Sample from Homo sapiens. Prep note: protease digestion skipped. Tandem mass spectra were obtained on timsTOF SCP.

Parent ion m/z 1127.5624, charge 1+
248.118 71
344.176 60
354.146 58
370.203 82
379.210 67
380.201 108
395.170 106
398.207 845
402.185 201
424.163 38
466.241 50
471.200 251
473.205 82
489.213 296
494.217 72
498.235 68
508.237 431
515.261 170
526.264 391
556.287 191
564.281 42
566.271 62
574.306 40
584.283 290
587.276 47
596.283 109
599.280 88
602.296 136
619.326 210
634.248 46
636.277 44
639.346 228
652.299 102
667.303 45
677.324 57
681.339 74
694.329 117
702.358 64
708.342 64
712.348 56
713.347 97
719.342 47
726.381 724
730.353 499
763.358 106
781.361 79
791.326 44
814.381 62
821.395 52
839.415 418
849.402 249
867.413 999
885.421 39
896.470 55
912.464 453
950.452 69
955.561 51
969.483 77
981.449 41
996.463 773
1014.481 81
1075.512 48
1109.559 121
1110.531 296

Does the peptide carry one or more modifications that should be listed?
The answer is no.

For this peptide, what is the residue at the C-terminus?
L/I (leucine or isoleucine).

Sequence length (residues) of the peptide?
Residues: 9.

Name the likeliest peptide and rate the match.
SQWSLQHEI [high]

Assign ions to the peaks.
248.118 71 ?
344.176 60 ?
354.146 58 ?
370.203 82 ?
379.210 67 int LQH
380.201 108 y3-18
395.170 106 int QHE
398.207 845 y3
402.185 201 b3
424.163 38 ?
466.241 50 int SLQH
471.200 251 b4-18
473.205 82 ?
489.213 296 b4
494.217 72 ?
498.235 68 ?
508.237 431 ?
515.261 170 int QWSL
526.264 391 y4
556.287 191 ?
564.281 42 ?
566.271 62 ?
574.306 40 a5
584.283 290 b5-18
587.276 47 ?
596.283 109 ?
599.280 88 ?
602.296 136 b5
619.326 210 ?
634.248 46 ?
636.277 44 ?
639.346 228 y5
652.299 102 ?
667.303 45 ?
677.324 57 ?
681.339 74 ?
694.329 117 ?
702.358 64 a6
708.342 64 ?
712.348 56 b6-18
713.347 97 ?
719.342 47 ?
726.381 724 y6
730.353 499 b6
763.358 106 ?
781.361 79 ?
791.326 44 ?
814.381 62 ?
821.395 52 ?
839.415 418 a7
849.402 249 b7-18
867.413 999 b7
885.421 39 ?
896.470 55 ?
912.464 453 y7
950.452 69 ?
955.561 51 ?
969.483 77 ?
981.449 41 ?
996.463 773 b8
1014.481 81 ?
1075.512 48 ?
1109.559 121 prec-18
1110.531 296 prec-17

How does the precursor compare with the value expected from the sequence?
By calculation the m/z is 1127.5480, which means an error of +12.8 ppm.